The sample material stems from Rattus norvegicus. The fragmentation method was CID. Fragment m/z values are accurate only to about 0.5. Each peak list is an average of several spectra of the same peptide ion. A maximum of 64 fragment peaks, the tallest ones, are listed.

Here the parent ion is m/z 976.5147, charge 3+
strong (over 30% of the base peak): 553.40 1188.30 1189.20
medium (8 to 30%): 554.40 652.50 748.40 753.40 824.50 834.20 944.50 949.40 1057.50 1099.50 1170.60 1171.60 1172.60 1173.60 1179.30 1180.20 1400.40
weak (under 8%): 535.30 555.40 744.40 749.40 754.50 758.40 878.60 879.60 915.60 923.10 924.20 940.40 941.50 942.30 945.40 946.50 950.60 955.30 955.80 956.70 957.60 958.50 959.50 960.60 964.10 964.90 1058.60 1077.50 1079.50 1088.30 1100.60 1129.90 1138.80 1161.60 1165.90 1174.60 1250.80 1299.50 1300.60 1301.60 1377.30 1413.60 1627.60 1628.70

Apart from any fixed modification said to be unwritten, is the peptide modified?
Yep: carbamidomethylation on C18.

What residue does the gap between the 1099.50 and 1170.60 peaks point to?
The observed gap, 71.10, agrees with the residue mass of alanine (A), 71.04.

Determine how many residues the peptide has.
A total of 26 residues.

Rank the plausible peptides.
VTLDYRPVIDKTLNEADC[+57.0215]ATVPPAIR
Estimated confidence: very strong, 99%

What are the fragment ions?
553.40 [y5]; 652.50 [y6]; 753.40 [y7]; 824.50 [y8]; 1099.50 [y10]; 1170.60 [y11]; 1413.60 [y13]; 878.60 [y16(2+)]; 834.20 [y22(3+)]; 748.40 [b6]; 944.50 [b8]; 1057.50 [b9]; 1172.60 [b10]; 1300.60 [b11]; 879.60 [b15(2+)]; 1138.80 [b20(2+)]; 1188.30 [b21(2+)]; 1377.30 [b25(2+)]; 535.30 [y5-18]; 1179.30 [b21-18(2+)]; 554.40 [y5 iso1]; 749.40 [b6 iso1]; 754.50 [y7 iso1]; 945.40 [b8 iso1]; 1058.60 [b9 iso1]; 1100.60 [y10 iso1]; 1171.60 [y11 iso1]; 1173.60 [b10 iso1]; 1301.60 [b11 iso1]

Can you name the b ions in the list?
b6, b8, b9, b10, b11, b15, b20, b21 and b25.

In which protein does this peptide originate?
Succinate dehydrogenase [ubiquinone] flavoprotein subunit, mitochondrial (Sdha, Q920L2), residues 629 to 654.